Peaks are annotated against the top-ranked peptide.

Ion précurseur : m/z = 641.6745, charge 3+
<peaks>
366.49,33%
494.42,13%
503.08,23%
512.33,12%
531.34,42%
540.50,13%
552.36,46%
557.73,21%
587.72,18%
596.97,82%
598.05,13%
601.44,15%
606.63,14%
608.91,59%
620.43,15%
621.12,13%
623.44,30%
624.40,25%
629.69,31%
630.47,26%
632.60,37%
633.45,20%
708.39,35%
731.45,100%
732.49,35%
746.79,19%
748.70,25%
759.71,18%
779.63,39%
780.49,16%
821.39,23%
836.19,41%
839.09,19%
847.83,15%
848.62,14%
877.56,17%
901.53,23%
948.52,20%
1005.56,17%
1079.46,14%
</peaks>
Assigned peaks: 366.49 y7++, 531.34 b11-H2O++, 540.50 b11++, 596.97 b12++, 620.43 y13-H2O++, 629.69 y13++, 708.39 y15++, 731.45 y7, 732.49 y7 13C, 901.53 y9, 1079.46 b11
Rank 1: YAIC(cam)SAIAATGIPAVVMSK (prob. 90%)
Modified residues: carbamidomethylation on C4
Formula: C85H143N21O25S2
Theoretical neutral mass: 1922.0005 Da
Explained intensity: 39%
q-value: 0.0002
Order not shown by the fragments: Y1-C4, S5-A6, I7-T10, P13-K19

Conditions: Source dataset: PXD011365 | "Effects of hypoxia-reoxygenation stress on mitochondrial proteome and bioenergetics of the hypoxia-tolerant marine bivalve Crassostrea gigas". Organism of origin: Magallana gigas. The sample: material: gill mitochondria; extract: phosphoprotein-enriched mitochondrial proteins. The peptides come from proteins digested with trypsin. Fragment masses are of low resolution, good to about 0.5 m/z.